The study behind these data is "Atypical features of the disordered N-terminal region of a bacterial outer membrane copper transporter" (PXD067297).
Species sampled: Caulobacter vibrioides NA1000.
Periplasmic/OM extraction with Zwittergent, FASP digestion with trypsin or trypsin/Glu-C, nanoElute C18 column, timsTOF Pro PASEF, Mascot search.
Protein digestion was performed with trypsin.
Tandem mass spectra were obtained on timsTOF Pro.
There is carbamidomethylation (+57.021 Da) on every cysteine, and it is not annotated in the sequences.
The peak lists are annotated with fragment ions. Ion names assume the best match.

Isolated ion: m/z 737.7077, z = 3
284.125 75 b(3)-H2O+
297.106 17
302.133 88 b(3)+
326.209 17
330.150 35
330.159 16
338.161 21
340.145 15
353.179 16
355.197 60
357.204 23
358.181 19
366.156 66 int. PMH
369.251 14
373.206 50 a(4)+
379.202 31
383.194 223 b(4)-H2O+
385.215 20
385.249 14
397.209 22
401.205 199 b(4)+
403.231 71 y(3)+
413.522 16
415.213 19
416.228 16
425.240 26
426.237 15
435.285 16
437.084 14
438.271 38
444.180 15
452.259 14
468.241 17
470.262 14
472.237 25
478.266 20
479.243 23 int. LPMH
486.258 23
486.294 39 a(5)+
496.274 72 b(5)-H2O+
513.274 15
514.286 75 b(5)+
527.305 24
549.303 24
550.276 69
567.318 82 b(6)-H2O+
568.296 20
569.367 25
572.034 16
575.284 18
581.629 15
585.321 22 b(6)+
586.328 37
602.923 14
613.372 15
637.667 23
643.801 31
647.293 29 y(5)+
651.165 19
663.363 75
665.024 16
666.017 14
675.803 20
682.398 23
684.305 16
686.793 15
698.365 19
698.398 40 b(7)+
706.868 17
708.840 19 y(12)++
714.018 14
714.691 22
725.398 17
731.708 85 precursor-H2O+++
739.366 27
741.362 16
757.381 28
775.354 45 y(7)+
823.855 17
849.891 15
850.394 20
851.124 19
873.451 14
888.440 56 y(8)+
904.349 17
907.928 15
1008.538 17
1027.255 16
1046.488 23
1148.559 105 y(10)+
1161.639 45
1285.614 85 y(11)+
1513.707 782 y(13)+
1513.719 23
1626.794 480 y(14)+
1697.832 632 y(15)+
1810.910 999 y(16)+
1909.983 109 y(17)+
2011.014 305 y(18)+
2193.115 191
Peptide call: AETVLALPMHPYLGAEDQQK (0.99)
Calculated monoisotopic mass: 2210.1042 Da
Cleavages seen: 13 of 19
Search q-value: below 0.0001
From protein: 3-amino-5-hydroxybenzoic acid synthase family (CCNA_03726, A0A0H3CCY7)
Neutral mass: 2210.101 Da
Stretches of unproven order: A1-E2, P11-Y12, G14-A15, E16-D17, Q18-K20